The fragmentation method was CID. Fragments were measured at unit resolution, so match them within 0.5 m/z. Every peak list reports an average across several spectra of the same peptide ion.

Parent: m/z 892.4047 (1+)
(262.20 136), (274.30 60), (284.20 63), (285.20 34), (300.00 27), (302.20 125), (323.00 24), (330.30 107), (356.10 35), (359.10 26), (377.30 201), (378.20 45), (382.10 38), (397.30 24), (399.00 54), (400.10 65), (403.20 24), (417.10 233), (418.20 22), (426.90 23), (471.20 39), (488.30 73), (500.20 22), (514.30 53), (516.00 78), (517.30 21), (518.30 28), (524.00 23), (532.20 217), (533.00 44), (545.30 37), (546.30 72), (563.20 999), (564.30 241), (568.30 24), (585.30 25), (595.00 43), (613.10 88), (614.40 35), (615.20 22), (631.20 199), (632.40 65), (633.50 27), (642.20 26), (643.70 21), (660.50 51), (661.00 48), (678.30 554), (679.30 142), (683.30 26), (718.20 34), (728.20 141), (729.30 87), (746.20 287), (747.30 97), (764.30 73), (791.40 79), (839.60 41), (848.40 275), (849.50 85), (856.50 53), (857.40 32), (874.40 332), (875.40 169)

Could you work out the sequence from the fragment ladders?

The neutral mass of the precursor (m/z 892.4047, 1+) is 891.397 Da.

y-ion series, C-terminus onward, starting at 19.018 (water plus a proton):
y2 262.20: +243.18 = a mass that would fit D + K/Q, or E + N, or G + W, or R + S
y3 377.30: +115.10 = D
y4 563.20: +185.90 = W
y5 678.30: +115.10 = D
Last y -> MH+ (whole peptide): 214.10 = a mass that would fit D + V, or L/I + T

b series, read from the N-terminus, beginning at a proton (1.007):
b? 330.30: +329.29 = a stretch of undetermined residues
b? 631.20: +300.90 = a mass that would fit D + W
b? 746.20: +115.00 = D
MH+ - H2O - last b ion: 128.19 = K/Q

Sequence with mass gaps: <gap 214.10>DWDD(K/Q).

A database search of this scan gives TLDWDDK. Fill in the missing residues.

The gap of 214.10 is TL, calculated 214.132.
The peptide's calculated mass is 891.397 Da.

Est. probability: 99%
Peak assignments: y4 (563.20) | y5 (678.30) | p-H2O (874.40) | b6 (746.20) | y4 13C (564.30) | y3 (377.30) | b5 (631.20) | y5 13C (679.30) | b6-H2O (728.20) | y2 (262.20) | a3 (302.20) | b3 (330.30) | b6 13C (747.30) | b5-H2O (613.10) | b6-H2O 13C (729.30) | y3 13C (378.20)